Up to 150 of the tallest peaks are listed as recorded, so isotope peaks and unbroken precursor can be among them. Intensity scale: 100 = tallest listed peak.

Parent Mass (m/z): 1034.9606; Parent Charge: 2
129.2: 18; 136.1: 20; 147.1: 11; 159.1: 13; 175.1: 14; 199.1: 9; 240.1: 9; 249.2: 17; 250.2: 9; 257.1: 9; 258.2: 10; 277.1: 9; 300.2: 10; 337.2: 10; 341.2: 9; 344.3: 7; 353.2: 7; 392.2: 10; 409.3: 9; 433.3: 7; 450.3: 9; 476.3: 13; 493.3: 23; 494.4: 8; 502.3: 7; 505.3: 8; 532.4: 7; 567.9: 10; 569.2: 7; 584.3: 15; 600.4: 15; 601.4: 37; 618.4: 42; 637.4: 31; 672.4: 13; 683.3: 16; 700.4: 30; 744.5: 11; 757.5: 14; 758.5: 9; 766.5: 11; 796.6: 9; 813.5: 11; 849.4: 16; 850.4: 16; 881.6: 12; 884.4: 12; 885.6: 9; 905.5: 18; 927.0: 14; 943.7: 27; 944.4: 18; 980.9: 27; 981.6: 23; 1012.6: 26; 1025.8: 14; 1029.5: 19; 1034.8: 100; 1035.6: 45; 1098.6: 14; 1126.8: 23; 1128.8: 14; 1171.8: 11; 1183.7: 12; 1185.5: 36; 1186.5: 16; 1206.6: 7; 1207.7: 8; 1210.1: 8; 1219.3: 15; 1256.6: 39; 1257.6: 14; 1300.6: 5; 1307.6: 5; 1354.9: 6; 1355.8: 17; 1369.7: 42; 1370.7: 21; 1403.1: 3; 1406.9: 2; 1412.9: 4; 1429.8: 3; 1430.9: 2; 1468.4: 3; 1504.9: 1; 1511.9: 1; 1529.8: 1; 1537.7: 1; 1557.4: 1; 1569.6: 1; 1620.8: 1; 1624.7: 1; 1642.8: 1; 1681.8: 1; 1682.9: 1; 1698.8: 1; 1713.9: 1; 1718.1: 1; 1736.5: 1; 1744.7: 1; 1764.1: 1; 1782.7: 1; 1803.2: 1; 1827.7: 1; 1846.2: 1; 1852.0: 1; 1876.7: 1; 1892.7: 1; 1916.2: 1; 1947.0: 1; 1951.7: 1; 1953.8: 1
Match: QAHLC(triox)VLASNCDEPMYVK
Confidence: fairly confident
Other possibilities: none
Chemical formula: C86H137N23O30S3
Mass error: +0.1 ppm
Intensity explained: 37%
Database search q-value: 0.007
From protein: Small ribosomal subunit protein eS12 (Rps12, P63323)
Organism: Mus musculus
Measured neutral mass: 2067.907 Da
Residues whose order the peaks leave open: Q1-H3, N10-C11, Y16-V17
Explained peaks:
  1369.7 y12+
  1256.6 y11+
  601.4 b5+
  1185.5 y10+
  637.4 y5+
  700.4 b6+
  1370.7 y12+ 13C
  136.1 imm Y
  129.2 y1-H2O+
  1186.5 y10+ 13C
  683.3 b6-NH3+
  584.3 b5-NH3+
  1098.6 y9+
  1257.6 y11+ 13C
  1025.8 prec-H2O++
  672.4 a6+
  884.4 b8+
  881.6 y7+
  813.5 b7+
  766.5 y6+
  147.1 y1+
  337.2 b3+
  392.2 y3-NH3+
  450.3 b4+
  796.6 b7-NH3+
  409.3 y3+
  433.3 b4-NH3+
  1529.8 b14+
  1642.8 b15-H2O+

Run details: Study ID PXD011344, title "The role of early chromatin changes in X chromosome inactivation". The specimen is from Mus musculus. Enzyme: trypsin. The mass spectrometer used was Orbitrap Fusion, with HCD as the fragmentation method. Fragment masses are of low resolution, good to about 0.5 m/z.